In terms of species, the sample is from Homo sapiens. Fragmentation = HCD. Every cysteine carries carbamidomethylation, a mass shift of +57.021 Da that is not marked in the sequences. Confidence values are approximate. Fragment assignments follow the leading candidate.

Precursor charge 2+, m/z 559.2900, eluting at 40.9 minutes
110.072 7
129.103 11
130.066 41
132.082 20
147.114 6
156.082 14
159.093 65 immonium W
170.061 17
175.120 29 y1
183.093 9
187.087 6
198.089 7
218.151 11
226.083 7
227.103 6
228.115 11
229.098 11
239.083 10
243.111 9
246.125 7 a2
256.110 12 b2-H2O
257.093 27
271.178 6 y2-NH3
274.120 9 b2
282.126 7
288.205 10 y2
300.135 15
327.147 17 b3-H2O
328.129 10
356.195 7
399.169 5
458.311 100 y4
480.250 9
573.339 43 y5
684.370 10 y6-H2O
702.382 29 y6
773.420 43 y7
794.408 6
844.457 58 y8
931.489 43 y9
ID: WSAAEDGLIR
Certainty: confident, 99%
Competing matches: none
Error: +8.1 ppm
Share of listed intensity explained: 62%
Protein's organism: Homo sapiens